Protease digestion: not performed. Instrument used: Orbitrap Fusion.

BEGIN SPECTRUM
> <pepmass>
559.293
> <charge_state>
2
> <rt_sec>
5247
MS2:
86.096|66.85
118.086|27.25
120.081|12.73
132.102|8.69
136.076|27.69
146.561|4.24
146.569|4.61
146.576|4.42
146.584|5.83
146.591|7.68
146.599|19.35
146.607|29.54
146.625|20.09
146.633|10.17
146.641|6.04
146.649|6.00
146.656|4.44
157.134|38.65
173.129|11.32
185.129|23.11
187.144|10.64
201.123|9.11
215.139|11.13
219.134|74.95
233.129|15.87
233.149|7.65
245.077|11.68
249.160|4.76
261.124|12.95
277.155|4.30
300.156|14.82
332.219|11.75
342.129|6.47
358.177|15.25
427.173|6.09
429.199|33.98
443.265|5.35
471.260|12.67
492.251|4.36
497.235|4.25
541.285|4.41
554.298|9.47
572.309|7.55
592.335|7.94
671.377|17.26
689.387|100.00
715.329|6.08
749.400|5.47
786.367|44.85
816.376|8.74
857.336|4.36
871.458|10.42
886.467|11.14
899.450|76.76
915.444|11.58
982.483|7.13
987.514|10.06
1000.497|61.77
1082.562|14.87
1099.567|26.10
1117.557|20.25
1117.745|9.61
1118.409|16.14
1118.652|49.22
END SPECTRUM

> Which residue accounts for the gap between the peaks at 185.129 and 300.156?
A residue mass of 115.027, that of aspartate (D), matches the observed gap of 115.027.

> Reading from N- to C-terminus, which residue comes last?
Residue: valine (V).

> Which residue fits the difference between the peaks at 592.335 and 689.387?
The two peaks differ by 97.052; this matches proline (P), residue mass 97.053.

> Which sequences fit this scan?
ALDEPPYLTV
P(correct): 99%

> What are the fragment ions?
y1 +V: 118.086
y2 +T: 219.134
y3 +L: 332.219
y5 +PY: 592.335
y6 +P: 689.387
b2 +AL: 185.129
b3 +D: 300.156
b4 +E: 429.199
b7 +PPY: 786.367
b8 +L: 899.450
b9 +T: 1000.497
y2-18: 201.123
y6-18: 671.377
y8-18: 915.444
b9-18: 982.483
a2: 157.134
a8: 871.458
internal-LT-28: 187.144
internal-LT: 215.139
internal-PY-28: 233.129
internal-DE: 245.077
internal-YL-28: 249.160
internal-PY: 261.124
internal-YL: 277.155
internal-DEP: 342.129
internal-PPY: 358.177
internal-PPYL: 471.260
internal-PPYLT: 572.309
L/I immonium: 86.096
Y immonium: 136.076